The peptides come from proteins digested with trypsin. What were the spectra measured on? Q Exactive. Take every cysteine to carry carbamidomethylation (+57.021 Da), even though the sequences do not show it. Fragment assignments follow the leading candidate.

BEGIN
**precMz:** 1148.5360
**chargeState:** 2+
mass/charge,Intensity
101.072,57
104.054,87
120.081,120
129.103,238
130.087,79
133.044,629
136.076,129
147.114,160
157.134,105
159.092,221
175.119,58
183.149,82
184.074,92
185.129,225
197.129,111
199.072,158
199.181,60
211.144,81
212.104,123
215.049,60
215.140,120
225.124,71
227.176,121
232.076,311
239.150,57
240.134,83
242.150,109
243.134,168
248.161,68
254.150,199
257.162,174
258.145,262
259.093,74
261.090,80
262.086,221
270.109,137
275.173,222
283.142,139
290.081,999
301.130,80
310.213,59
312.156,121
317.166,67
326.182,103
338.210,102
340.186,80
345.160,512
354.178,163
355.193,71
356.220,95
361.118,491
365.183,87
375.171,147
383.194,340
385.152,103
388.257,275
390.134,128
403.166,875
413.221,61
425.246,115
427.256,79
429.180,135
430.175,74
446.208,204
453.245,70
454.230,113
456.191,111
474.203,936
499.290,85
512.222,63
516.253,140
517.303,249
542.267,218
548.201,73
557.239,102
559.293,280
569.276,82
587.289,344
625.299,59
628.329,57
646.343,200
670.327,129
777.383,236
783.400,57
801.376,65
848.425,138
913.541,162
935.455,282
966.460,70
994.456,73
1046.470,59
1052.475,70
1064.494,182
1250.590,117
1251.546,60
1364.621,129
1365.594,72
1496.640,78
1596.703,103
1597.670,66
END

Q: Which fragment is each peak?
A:
  147.114 y(1)
  275.173 y(2)
  388.257 y(3)
  517.303 y(4)
  646.343 y(5)
  777.383 y(6)
  848.425 y(7)
  935.455 y(8)
  1064.494 y(9)
  1250.590 y(10)
  1364.621 y(11)
  1596.703 y(13)
  185.129 b(2)
  345.160 b(3)
  474.203 b(4)
  587.289 b(5)
  129.103 y(1)-18
  130.087 y(1)-17
  257.162 y(2)-18
  258.145 y(2)-17
  499.290 y(4)-18
  628.329 y(5)-18
  456.191 b(4)-18
  569.276 b(5)-18
  157.134 a(2)
  317.166 a(3)
  446.208 a(4)
  559.293 a(5)
  338.210 int. EIL-18
  356.220 int. EIL
  361.118 int. ACE
  390.134 int. MEE
  403.166 int. CEI
  430.175 int. NWE
  516.253 int. CEIL
  101.072 imm Q
  104.054 imm M
  133.044 imm C(cam)
  159.092 imm W

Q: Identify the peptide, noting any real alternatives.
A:
1) LACEILTMNWESAMEELQK: 0.99

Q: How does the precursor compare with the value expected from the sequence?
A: Calculated m/z 1148.5365 implies an error of -0.5 ppm.

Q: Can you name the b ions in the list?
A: b2, b3, b4 and b5.